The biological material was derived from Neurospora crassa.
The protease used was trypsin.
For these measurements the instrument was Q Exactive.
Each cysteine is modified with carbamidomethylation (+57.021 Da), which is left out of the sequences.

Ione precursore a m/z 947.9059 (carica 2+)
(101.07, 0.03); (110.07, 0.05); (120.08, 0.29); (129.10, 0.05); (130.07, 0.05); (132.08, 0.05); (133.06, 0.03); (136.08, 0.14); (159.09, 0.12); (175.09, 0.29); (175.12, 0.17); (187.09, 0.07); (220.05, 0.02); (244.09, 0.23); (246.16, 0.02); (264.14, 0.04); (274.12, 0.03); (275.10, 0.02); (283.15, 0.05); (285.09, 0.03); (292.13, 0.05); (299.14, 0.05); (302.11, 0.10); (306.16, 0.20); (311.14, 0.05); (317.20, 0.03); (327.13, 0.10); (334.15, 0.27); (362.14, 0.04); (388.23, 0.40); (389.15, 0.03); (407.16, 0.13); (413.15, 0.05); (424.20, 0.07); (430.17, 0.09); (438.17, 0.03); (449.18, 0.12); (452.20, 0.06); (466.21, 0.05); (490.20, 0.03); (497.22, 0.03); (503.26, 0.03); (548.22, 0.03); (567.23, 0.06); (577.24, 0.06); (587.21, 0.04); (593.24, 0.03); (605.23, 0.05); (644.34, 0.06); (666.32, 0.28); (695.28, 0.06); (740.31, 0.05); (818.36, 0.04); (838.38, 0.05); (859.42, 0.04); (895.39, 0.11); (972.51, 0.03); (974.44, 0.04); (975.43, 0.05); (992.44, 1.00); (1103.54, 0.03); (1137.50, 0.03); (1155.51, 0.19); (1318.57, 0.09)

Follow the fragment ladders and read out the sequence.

The precursor, m/z 947.9059 with charge state 2+, has neutral mass 1893.797 Da.

y series read C-terminus first; origin at water plus a proton (19.018):
y1 175.12: +156.10 = R
y2 246.16: +71.04 = A
y3 317.20: +71.04 = A
y4 388.23: +71.03 = A
y5 503.26: +115.03 = D
y6 666.32: +163.06 = Y
y8 838.38: +172.06 = maybe D + G; order not shown
y9 895.39: +57.01 = G
y10 992.44: +97.05 = P
y11 1155.51: +163.07 = Y
y12 1318.57: +163.06 = Y
From: last y ion; to: whole peptide (MH+); difference: 576.23 = an open gap

b ladder as read from the N-terminus, with a proton (1.007) as the base:
b2 334.15: +333.14 = maybe F + W; order not shown
b3 449.18: +115.03 = D
b4 577.24: +128.06 = Q
b5 740.31: +163.07 = Y

Putting the steps together: {333.14}DQYYPG{172.06}YDAAAR. This is not a full sequence.

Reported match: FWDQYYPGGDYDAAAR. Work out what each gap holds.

333.14 = FW (calculated 333.148)
172.06 = GD (calculated 172.048)
The whole peptide comes to 1893.796 Da, against 1893.797 measured.

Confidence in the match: 99%
Assignments:
y1: 175.12
y2: 246.16
y3: 317.20
y4: 388.23
y5: 503.26
y6: 666.32
y8: 838.38
y9: 895.39
y10: 992.44
y11: 1155.51
y12: 1318.57
b2: 334.15
b3: 449.18
b4: 577.24
b5: 740.31
y10-H2O: 974.44
y10-NH3: 975.43
y11-H2O: 1137.50
a2: 306.16
DQ internal: 244.09
QY-CO internal: 264.14
WD-CO internal: 274.12
QY internal: 292.13
YY-CO internal: 299.14
WD internal: 302.11
YY internal: 327.13
DQY internal: 407.16
WDQ internal: 430.17
PGGDY internal: 490.20
immonium Q: 101.07
immonium F: 120.08
immonium Y: 136.08
immonium W: 159.09